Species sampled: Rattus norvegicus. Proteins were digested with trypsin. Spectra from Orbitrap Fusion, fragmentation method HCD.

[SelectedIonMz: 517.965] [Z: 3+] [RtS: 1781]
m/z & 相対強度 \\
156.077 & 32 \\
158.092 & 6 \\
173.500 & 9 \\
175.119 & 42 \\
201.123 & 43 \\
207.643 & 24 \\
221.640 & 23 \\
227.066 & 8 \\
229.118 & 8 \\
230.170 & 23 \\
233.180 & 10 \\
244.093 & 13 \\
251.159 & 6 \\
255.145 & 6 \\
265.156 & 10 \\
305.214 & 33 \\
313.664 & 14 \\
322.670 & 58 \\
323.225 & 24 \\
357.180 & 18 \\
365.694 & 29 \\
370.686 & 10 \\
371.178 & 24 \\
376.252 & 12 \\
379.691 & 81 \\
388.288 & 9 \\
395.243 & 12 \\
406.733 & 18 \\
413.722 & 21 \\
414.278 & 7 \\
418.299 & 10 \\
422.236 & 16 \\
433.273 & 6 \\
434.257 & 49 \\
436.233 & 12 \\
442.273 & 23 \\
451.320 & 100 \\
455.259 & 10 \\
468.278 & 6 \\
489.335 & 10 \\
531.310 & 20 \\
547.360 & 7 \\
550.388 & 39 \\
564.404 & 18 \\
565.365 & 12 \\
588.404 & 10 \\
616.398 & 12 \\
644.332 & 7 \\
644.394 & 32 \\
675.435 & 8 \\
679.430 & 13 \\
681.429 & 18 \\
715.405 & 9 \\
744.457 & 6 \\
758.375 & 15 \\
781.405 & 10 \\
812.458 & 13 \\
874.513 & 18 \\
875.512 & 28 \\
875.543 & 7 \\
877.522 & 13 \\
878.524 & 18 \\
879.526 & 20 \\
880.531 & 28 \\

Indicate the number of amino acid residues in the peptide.
Its length is 8 residues.

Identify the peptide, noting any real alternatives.
- (tmtpro)-HSDNIMVK(tmtpro): 99%

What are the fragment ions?
b1^2	221.640
b2^2	265.156
cleaved tag	305.214
b3-H2O^2	313.664
b3^2	322.670
b4-H2O^2	370.686
b4-NH3^2	371.178
b4^2	379.691
a1	414.278
b5^2	436.233
b1	442.273
y1	451.320
y2	550.388
b3	644.332
y3	681.429
b4	758.375